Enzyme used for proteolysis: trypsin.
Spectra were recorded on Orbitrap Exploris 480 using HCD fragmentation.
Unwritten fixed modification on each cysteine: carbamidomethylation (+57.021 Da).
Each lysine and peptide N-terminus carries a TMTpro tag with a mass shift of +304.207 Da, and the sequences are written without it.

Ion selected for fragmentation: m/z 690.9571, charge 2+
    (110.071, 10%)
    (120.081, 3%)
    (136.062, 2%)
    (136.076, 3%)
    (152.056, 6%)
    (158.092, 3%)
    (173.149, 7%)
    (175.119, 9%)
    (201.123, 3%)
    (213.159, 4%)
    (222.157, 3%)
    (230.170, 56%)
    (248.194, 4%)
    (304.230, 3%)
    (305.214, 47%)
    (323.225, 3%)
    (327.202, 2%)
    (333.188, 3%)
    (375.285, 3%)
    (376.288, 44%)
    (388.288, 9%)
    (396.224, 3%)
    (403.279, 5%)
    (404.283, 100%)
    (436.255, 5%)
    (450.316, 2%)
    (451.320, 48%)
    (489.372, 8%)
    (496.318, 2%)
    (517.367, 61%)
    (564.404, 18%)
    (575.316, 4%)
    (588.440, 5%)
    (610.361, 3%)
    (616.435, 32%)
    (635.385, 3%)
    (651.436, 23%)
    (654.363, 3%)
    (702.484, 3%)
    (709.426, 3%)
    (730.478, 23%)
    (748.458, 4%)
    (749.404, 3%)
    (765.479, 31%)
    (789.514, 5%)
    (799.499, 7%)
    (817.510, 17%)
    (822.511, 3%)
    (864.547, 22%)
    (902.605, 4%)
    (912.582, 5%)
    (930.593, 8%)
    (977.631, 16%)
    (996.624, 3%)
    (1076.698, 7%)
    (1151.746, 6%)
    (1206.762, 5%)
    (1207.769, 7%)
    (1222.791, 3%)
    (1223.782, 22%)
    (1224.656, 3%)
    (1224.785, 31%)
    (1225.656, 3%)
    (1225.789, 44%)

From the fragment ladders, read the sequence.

The precursor, m/z 690.9571 with charge state 2+, has neutral mass 1379.900 Da.

y ions: C-terminus first, starting mass water plus a proton (19.018):
y1 451.320: +432.302 = K(+304.21)
y2 564.404: +113.084 = L/I
y3 651.436: +87.032 = S
y4 765.479: +114.043 = N
y5 864.547: +99.068 = V
y6 977.631: +113.084 = L/I
Gap from the last y ion to MH+: 403.28 = V with the terminal +304.21

We read the b series from the N-terminus, starting from a proton (1.007):
b1 404.283: +403.276 = V with the terminal +304.21
b2 517.367: +113.084 = L/I
b3 616.435: +99.068 = V
b4 730.478: +114.043 = N
b5 817.510: +87.032 = S
b6 930.593: +113.083 = L/I
Subtracting water and the last b ion from MH+: 432.30 = K(+304.21)

Calculated mass 1379.900 Da; matched peptide VIVNSLK. The steps do not tell L from I, so the letters chosen there are not shown by the ladders.

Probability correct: 99%
Assigned peaks: internal SL 201.123, internal IV 213.159, whole tag 305.214, internal IVN 327.202, a1 376.288, b1 404.283, y1 451.320, a2 489.372, b2 517.367, y2 564.404, a3 588.440, b3 616.435, y3 651.436, a4 702.484, b4 730.478, y4-NH3 748.458, y4 765.479, a5 789.514, b5-H2O 799.499, b5 817.510, y5 864.547, a6 902.605, b6-H2O 912.582, b6 930.593, y6 977.631